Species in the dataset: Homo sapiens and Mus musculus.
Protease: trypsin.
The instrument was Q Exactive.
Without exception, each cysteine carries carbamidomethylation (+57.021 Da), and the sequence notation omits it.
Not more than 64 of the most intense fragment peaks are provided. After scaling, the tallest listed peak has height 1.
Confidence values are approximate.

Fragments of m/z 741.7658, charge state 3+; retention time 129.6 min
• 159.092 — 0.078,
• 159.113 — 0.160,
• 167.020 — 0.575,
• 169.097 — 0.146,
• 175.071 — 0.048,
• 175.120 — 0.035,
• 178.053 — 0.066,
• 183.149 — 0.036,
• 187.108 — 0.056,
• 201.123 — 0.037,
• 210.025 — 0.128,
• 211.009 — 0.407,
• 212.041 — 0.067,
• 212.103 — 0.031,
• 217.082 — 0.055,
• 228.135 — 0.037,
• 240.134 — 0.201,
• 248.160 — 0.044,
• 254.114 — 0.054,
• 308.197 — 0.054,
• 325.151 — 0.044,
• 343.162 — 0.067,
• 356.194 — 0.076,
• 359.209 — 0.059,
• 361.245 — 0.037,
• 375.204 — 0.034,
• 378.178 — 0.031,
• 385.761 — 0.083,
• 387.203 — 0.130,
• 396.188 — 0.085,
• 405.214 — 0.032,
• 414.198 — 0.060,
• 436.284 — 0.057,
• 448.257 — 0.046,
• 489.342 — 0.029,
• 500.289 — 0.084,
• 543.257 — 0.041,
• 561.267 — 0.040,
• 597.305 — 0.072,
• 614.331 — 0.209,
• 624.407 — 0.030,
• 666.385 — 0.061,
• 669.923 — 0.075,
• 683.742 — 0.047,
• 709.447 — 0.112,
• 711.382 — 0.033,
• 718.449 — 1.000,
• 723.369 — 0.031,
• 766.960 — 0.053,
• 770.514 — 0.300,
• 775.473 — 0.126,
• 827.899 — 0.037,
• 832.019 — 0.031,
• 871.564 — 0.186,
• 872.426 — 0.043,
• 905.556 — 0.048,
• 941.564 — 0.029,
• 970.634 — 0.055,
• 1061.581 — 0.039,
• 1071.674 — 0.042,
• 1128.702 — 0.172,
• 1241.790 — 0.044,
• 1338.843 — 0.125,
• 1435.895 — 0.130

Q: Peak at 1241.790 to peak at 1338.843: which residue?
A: Observed 97.053, residue mass 97.053, matched to proline (P).

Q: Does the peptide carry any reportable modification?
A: No.

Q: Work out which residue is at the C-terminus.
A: K = lysine.

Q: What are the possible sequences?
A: SSPAAFINPPIGTVTPALKLTK
Match confidence: 99%

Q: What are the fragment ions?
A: [(248.160, "y2"), (361.245, "y3"), (489.342, "y4"), (770.514, "y7"), (385.761, "y7^2"), (871.564, "y8"), (436.284, "y8^2"), (970.634, "y9"), (1071.674, "y10"), (1128.702, "y11"), (1241.790, "y12"), (1338.843, "y13"), (669.923, "y13^2"), (1435.895, "y14"), (718.449, "y14^2"), (775.473, "y15^2"), (832.019, "y16^2"), (905.556, "y17^2"), (683.742, "y20^3"), (175.071, "b2"), (343.162, "b4"), (414.198, "b5"), (561.267, "b6"), (709.447, "y14-H2O^2"), (766.960, "y15-NH3^2"), (254.114, "b3-H2O"), (325.151, "b4-H2O"), (396.188, "b5-H2O"), (543.257, "b6-H2O"), (169.097, "int. PA"), (201.123, "int. TV"), (212.103, "int. NP"), (228.135, "int. IN"), (240.134, "int. PAA"), (308.197, "int. PPI"), (375.204, "int. FIN"), (387.203, "int. PAAF"), (500.289, "int. PAAFI"), (614.331, "int. PAAFIN"), (624.407, "int. PALKLT")]